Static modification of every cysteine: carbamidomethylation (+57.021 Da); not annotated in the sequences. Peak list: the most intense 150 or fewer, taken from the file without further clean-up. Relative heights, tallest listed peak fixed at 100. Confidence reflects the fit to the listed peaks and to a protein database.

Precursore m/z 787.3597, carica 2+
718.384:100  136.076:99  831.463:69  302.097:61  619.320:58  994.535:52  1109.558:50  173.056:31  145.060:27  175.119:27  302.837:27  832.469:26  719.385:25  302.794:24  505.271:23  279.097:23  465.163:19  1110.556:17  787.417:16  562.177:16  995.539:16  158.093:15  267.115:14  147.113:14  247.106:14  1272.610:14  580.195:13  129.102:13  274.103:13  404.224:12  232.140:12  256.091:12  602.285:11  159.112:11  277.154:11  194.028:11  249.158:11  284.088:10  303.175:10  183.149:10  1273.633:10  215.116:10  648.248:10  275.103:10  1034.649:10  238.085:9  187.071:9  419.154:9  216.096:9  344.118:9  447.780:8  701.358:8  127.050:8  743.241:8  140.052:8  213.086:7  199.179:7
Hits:
- N[+0.9840]GEYDYIVNTTAGR (confident)
Protein: Carbamoyl phosphate synthase large chain (carB, B4F2U1) | Residues: 1007-1020 | Taxon: Proteus mirabilis | Residues the ladder does not order: N1-G2
Ions assigned: 175.119 = y1+; 232.140 = y2+; 303.175 = y3+; 404.224 = y4+; 505.271 = y5+; 619.320 = y6+; 718.384 = y7+; 831.463 = y8+; 994.535 = y9+; 1109.558 = y10+; 1272.610 = y11+; 173.056 = b2+; 302.097 = b3+; 465.163 = b4+; 580.195 = b5+; 743.241 = b6+; 158.093 = y1-NH3+; 215.116 = y2-NH3+; 602.285 = y6-NH3+; 701.358 = y7-NH3+; 284.088 = b3-H2O+; 562.177 = b5-H2O+; 145.060 = a2+; 274.103 = a3+; 187.071 = int(GE); 216.096 = int(NT); 249.158 = int(YI-CO); 277.154 = int(YI); 279.097 = int(YD); 136.076 = immonium Y; 719.385 = y7+ iso1; 832.469 = y8+ iso1; 995.539 = y9+ iso1; 1110.556 = y10+ iso1

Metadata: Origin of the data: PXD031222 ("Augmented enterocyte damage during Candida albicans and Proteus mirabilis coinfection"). The study covers Candida albicans and Proteus mirabilis HI4320. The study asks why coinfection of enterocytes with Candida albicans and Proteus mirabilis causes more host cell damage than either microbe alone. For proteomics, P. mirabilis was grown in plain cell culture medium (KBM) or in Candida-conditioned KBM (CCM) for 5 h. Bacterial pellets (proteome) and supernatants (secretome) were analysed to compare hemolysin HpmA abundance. Proteins were cut into peptides with trypsin. The experiment used Q Exactive HF as its mass spectrometer.